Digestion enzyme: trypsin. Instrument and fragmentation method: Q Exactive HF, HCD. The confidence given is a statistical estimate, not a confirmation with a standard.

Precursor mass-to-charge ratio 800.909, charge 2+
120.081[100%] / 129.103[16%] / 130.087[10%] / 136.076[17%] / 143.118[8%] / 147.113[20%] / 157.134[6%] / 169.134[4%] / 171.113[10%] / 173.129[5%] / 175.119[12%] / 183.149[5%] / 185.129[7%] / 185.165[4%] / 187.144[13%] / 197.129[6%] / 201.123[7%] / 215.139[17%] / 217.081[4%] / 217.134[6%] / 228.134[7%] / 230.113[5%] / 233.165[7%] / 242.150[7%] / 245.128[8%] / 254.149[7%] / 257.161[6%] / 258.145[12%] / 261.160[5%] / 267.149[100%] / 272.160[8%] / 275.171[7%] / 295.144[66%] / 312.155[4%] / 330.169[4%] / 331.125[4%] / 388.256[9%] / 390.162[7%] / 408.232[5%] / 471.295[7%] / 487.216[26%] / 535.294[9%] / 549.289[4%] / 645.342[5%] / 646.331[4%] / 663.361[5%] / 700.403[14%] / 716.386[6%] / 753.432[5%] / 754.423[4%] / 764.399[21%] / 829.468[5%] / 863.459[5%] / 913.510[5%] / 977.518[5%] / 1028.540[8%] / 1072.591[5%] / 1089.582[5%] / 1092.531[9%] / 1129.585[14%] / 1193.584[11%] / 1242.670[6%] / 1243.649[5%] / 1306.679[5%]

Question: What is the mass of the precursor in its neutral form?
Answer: 1599.803 Da [(m/z − 1.00728) × 2].

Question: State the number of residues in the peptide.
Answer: Its length is 13 residues.

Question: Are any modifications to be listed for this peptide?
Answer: Yes - oxidation on M10.

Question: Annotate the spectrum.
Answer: y_1 at 147.11, y_2 at 275.17, y_3 at 388.26, y_4 at 535.29, y_5 at 663.36, y_6 at 764.40, y_7 at 863.46, y_8 at 977.52, y_9 at 1092.53, y_10 at 1193.58, y_11 at 1306.68, b_2 at 295.14, b_3 at 408.23, y_1-H2O at 129.10, y_1-NH3 at 130.09, y_2-H2O at 257.16, y_2-NH3 at 258.15, y_4-CH4SO at 471.30, y_5-NH3 at 646.33, y_6-CH4SO at 700.40, y_8-CH4SO at 913.51, y_9-CH4SO at 1028.54, y_10-CH4SO at 1129.59, y_11-CH4SO at 1242.67, a_2 at 267.15, internal VT-CO at 173.13, internal LT-CO at 187.14, internal LT-H2O at 197.13, internal VT at 201.12, internal LT at 215.14, internal TD at 217.08, internal TQ at 230.11, internal FL-CO at 233.17, internal LQ at 242.15, internal FL at 261.16, internal LTD-H2O at 312.16, internal LTD at 330.17, internal TDN at 331.13, imm. F at 120.08

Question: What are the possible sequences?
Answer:
- FFLTDNVTQM[+15.9949]LQK [99%]

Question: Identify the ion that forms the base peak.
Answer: You are looking at a_2 at m/z 267.149, which corresponds to the first 2 residues (FF), charge 1+, minus CO.

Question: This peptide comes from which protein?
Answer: Importin N-terminal domain-containing protein (imb-1, Q9BIB8, Caenorhabditis elegans), residues 849 to 861.

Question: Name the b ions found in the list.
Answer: b2 and b3.

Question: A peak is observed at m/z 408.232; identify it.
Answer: You are looking at b_3 at m/z 408.232, which corresponds to the first 3 residues (FFL), charge 1+.